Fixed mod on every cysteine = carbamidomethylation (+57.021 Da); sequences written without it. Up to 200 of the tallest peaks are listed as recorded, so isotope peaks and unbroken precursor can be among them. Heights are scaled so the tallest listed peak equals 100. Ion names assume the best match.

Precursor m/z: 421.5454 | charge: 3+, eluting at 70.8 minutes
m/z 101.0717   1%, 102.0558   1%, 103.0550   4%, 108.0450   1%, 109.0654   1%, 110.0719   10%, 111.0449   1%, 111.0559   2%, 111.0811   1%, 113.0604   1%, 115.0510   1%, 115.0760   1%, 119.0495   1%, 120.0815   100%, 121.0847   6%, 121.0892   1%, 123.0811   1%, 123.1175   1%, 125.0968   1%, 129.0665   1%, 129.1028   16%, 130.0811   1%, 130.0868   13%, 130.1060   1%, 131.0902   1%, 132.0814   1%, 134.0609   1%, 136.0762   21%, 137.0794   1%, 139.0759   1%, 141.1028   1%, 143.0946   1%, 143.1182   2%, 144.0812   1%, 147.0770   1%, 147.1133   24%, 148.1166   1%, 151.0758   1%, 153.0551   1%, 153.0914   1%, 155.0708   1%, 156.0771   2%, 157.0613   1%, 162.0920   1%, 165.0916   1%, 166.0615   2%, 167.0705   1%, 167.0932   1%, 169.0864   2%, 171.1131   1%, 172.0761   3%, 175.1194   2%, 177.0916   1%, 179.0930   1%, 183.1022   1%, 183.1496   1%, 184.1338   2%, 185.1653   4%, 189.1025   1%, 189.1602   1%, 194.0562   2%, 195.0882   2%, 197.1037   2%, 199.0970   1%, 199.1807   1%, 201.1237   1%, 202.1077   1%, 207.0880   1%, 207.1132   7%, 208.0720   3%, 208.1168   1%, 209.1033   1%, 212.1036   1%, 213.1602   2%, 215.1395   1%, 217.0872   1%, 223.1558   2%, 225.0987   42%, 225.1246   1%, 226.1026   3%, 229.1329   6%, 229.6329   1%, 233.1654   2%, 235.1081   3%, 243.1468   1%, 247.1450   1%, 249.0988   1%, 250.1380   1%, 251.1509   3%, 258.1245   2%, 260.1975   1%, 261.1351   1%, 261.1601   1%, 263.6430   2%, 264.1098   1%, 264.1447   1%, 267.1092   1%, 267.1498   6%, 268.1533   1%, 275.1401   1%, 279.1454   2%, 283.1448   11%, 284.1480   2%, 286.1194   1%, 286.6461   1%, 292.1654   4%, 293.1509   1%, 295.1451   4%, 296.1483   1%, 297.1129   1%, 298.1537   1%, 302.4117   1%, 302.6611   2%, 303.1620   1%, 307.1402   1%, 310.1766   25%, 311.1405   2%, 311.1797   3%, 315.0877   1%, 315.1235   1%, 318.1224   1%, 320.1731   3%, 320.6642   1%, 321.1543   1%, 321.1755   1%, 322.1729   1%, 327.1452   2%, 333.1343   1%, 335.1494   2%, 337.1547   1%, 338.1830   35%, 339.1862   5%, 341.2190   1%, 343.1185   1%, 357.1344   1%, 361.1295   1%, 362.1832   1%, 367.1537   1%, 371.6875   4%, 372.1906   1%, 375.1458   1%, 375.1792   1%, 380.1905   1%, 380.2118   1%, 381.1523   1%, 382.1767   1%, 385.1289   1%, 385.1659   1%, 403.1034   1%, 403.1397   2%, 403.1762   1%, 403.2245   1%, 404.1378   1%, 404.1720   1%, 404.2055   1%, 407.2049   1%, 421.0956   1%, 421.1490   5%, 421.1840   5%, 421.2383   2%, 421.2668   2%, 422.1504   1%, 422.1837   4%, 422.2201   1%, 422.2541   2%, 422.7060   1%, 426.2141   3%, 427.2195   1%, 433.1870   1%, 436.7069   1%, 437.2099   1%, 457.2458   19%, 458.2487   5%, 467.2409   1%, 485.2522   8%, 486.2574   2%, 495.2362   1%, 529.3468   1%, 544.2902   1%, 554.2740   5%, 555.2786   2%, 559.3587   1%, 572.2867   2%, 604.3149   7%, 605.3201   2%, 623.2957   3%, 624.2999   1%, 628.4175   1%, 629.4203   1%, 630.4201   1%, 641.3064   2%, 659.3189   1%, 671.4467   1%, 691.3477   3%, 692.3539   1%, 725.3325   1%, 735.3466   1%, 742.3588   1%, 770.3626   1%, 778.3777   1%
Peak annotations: 147.1133 y1 | 310.1766 y2 | 457.2458 y3 | 604.3149 y4 | 302.6611 y4^2 | 691.3477 y5 | 778.3777 y6 | 225.0987 b2 | 338.1830 b3 | 485.2522 b4 | 572.2867 b5 | 286.6461 b5^2 | 659.3189 b6 | 129.1028 y1-18 | 130.0868 y1-17 | 292.1654 y2-18 | 293.1509 y2-17 | 147.0770 y2-17^2 | 207.0880 b2-18 | 320.1731 b3-18 | 467.2409 b4-18 | 554.2740 b5-18 | 641.3064 b6-18 | 321.1543 b6-18^2 | 197.1037 a2 | 544.2902 a5 | 207.1132 internal FS-28 | 223.1558 internal HI-28 | 233.1654 internal IF-28 | 235.1081 internal FS | 251.1509 internal HI | 261.1601 internal IF | 267.1498 internal FF-28 | 283.1448 internal FY-28 | 295.1451 internal FF | 311.1405 internal FY | 382.1767 internal SFF | 110.0719 Imm-H | 120.0815 Imm-F | 136.0762 Imm-Y | 121.0847 Imm-F isotope | 130.1060 y1-18 isotope | 131.0902 y1-17 isotope | 137.0794 Imm-Y isotope | 148.1166 y1 isotope | 208.1168 internal FS-28 isotope | 226.1026 b2 isotope | 268.1533 internal FF-28 isotope | 284.1480 internal FY-28 isotope | 296.1483 internal FF isotope | 303.1620 y4^2 isotope | 311.1797 y2 isotope | 321.1755 b3-18 isotope | 339.1862 b3 isotope | 458.2487 y3 isotope | 486.2574 b4 isotope | 555.2786 b5-18 isotope | 605.3201 y4 isotope | 692.3539 y5 isotope
Rank 1: SHIFSSFFYK [99%]
Chemical formula: C63H83N13O15; Calculated mass: 1261.6132 Da; Explained intensity: 71%; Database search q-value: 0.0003; Protein match: Sentrin-specific protease 7 (SENP7, Q9BQF6); Taxon: Homo sapiens; Measured neutral mass: 1261.614 Da; Order not shown by the fragments: S1-H2

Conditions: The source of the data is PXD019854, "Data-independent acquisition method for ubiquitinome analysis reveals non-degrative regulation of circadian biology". The sample material stems from Homo sapiens. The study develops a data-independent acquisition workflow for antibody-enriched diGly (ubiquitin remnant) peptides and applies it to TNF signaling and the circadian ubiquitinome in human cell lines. Peptides were produced with trypsin as the protease. Spectra were acquired by HCD fragmentation; the instrument was Q Exactive.